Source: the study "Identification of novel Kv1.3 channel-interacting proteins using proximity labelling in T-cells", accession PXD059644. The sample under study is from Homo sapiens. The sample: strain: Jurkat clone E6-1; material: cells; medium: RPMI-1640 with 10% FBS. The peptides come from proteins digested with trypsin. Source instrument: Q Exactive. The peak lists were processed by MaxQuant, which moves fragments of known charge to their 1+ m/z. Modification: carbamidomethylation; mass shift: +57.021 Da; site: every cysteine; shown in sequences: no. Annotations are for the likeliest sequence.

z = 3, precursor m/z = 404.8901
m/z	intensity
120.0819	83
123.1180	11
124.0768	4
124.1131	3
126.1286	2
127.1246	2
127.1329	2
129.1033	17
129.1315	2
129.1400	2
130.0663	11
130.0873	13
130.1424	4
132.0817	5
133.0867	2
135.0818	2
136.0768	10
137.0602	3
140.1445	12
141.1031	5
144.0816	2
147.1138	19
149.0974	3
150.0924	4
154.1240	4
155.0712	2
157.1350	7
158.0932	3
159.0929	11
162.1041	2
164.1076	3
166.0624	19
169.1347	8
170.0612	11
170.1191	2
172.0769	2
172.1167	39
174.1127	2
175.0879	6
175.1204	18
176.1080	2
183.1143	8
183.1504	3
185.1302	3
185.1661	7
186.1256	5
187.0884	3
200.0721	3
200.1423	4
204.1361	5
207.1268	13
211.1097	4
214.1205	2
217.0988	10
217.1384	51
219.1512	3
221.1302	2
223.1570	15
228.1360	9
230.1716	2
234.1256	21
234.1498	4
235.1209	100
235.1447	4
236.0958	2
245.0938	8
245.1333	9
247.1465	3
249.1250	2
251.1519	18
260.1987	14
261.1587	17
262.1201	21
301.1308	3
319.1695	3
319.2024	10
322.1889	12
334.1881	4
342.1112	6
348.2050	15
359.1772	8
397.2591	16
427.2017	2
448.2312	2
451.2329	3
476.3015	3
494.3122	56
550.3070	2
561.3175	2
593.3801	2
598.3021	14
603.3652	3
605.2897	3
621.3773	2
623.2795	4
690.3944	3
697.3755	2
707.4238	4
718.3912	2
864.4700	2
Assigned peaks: 147.1138 -> y1 +K, 260.1987 -> y2 +I, 397.2591 -> y3 +H, 494.3122 -> y4 +P, 593.3801 -> y5 +V, 707.4238 -> y6 +N, 245.1333 -> b2 +ML, 359.1772 -> b3 +N, 129.1033 -> y1-H2O, 130.0873 -> y1-NH3, 476.3015 -> y4-H2O, 690.3944 -> y6-NH3, 217.1384 -> a2, 334.1881 -> int. VPH, 348.2050 -> int. PHI, 448.2312 -> int. NVPH, 120.0819 -> F immonium
Match: MLNFNVPHIK
Probability correct: 0.99
PTMs: none | Elemental formula: C56H89N15O13S | Theoretical neutral mass: 1211.6485 Da | Precursor mass error: -0.0 ppm | Species: Homo sapiens | Precursor neutral mass: 1211.648 Da | Order not shown by the fragments: M1-L2